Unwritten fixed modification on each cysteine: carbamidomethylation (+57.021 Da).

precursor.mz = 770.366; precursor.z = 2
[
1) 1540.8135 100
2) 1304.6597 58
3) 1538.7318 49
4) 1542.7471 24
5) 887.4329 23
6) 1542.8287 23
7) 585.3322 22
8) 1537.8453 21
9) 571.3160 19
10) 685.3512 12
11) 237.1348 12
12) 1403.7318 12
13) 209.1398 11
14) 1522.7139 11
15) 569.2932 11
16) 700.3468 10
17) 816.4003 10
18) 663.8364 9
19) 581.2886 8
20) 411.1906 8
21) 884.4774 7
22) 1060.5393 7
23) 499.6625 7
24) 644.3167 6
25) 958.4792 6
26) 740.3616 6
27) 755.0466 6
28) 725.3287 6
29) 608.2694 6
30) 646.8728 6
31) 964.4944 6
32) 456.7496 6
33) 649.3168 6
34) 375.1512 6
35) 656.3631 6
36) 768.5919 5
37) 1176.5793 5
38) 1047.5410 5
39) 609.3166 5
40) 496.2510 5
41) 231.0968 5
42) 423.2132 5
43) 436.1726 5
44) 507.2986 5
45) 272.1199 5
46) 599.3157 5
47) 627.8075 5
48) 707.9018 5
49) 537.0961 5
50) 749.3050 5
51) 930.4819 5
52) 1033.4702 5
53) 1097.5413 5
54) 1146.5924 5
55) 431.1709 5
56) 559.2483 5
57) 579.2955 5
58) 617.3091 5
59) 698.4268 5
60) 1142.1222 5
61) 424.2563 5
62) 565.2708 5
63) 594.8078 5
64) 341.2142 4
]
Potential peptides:
  GEFFTAAMNPAQAGK (0.90)
Molecular formula: C68H102N18O21S | Calculated mass: 1538.7188 Da | Share of listed intensity explained: 10% | Bonds covered: 5 of 14 | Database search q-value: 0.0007 | Species: Caulobacter vibrioides
Fragment matches: 571.3160 y6 | 685.3512 y7 | 816.4003 y8 | 887.4329 y9 | 958.4792 y10

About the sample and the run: organism=Caulobacter vibrioides NA1000. Digestion of the proteins employed trypsin. Which instrument? timsTOF Pro.